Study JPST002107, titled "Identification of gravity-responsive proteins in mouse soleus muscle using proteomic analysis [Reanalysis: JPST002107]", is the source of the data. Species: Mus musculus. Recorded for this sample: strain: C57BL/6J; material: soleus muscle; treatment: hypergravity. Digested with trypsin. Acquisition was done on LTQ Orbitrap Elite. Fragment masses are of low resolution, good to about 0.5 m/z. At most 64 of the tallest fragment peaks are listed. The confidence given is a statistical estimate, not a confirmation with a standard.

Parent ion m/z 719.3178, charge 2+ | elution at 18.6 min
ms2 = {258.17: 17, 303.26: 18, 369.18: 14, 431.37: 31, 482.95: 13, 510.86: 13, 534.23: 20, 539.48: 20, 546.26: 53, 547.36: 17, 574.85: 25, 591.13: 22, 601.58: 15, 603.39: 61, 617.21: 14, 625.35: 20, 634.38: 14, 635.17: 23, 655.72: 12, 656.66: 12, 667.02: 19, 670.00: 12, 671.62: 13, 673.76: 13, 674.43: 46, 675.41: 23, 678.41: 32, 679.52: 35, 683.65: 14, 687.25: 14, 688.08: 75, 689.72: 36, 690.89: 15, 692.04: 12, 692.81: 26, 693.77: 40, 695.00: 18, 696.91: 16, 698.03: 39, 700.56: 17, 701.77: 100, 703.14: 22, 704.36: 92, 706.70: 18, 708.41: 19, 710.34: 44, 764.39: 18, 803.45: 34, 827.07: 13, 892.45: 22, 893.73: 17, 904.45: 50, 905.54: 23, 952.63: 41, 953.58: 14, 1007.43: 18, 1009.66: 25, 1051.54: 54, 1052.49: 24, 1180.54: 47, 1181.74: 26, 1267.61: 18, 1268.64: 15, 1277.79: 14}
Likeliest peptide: [Carbamidomethyl]-LSEM[Oxidation]TEQDQQR [80%]
Assigned peaks: y(8) 1051.54 | y(4) 546.26 | y(7) 904.45 | y(9) 1180.54 | y(5) 674.43 | parent-H2O²⁺ 710.34 | y(6) 803.45 | y(3) 431.37 | y(8) 13C 1052.49 | y(7) 13C 905.54 | y(5) 13C 675.41 | b(7) 892.45 | b(4) 534.23 | y(10) 1267.61 | b(8) 1007.43 | b(6) 764.39 | y(2) 303.26 | b(2) 258.17 | y(4) 13C 547.36 | y(10) 13C 1268.64 | y(10)²⁺ 634.38 | b(3)-H2O 369.18